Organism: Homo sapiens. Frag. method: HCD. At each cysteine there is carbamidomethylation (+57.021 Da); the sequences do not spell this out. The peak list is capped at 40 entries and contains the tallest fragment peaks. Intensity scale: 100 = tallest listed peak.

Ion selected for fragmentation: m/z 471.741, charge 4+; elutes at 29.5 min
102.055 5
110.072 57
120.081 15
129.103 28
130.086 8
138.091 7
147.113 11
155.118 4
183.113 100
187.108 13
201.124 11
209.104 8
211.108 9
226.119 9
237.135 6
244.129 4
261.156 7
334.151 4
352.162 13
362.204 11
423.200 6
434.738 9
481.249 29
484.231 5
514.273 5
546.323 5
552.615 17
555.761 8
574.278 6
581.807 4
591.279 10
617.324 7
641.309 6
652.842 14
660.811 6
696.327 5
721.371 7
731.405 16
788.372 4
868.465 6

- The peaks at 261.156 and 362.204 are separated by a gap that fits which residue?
  The interval measures 101.048 and matches threonine (T), residue mass 101.048.

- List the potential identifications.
  EVDVHAAFFHGQALTNK [99%]

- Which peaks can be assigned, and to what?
  * 102.055 = a1
* 110.072 = imm H
* 120.081 = imm F
* 129.103 = y1-H2O
* 130.086 = y1-NH3
* 147.113 = y1
* 201.124 = a2
* 209.104 = internal HA
* 211.108 = b2-H2O
* 237.135 = internal VH
* 244.129 = y2-NH3
* 261.156 = y2
* 352.162 = internal DVH
* 362.204 = y3
* 423.200 = internal DVHA
* 434.738 = y8++
* 481.249 = y13+++
* 514.273 = y14+++
* 546.323 = y5
* 552.615 = y15+++
* 581.807 = y10++
* 617.324 = y11++
* 652.842 = y12++
* 660.811 = b12-H2O++
* 696.327 = b13-H2O++
* 721.371 = y13++
* 731.405 = y7
* 868.465 = y8

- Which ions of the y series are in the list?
  y1, y2, y3, y5, y7, y8, y10, y11, y12, y13, y14 and y15.

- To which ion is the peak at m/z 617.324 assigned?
  The ion y11++ gives the peak at m/z 617.324; it corresponds to the last 11 residues (AFFHGQALTNK), charge 2+.

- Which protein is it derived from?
  Ceruloplasmin (CP, P00450), residues 291 to 307.